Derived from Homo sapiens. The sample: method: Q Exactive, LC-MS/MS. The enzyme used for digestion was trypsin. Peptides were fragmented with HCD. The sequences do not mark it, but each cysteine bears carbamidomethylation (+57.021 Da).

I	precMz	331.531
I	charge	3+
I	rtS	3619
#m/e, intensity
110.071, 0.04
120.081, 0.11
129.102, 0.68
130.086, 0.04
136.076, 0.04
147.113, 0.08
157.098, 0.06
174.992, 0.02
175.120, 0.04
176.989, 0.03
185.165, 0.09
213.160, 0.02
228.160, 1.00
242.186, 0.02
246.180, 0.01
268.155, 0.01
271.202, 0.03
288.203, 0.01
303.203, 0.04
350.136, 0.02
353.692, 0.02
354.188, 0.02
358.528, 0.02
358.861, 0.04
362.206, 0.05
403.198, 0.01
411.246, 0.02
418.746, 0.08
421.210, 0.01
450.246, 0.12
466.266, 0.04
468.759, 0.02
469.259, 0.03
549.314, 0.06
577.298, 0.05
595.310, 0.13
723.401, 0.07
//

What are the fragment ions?
a2 129.102; y1-NH3 130.086; Y immonium 136.076; y1 147.113; b2 157.098; internal VL-CO 185.165; internal VL 213.160; a3 242.186; y2 246.180; y3 303.203; internal EYG 350.136; y6-NH3++ 353.692; y6++ 362.206; internal KEY-H2O 403.198; y7++ 418.746; internal KEY 421.210; y4 466.266; y5-H2O 577.298; y5 595.310; y6 723.401

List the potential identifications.
GVLKEYGVK
Confidence in the match: 99%
Runners-up: none close

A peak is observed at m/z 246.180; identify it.
m/z 246.180 represents y2, namely the last 2 residues (VK), charge 1+.

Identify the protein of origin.
Carbamoyl-phosphate synthase [ammonia], mitochondrial (CPS1, P31327), residues 524 to 532.

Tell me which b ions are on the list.
b2.

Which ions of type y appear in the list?
y1, y2, y3, y4, y5, y6 and y7.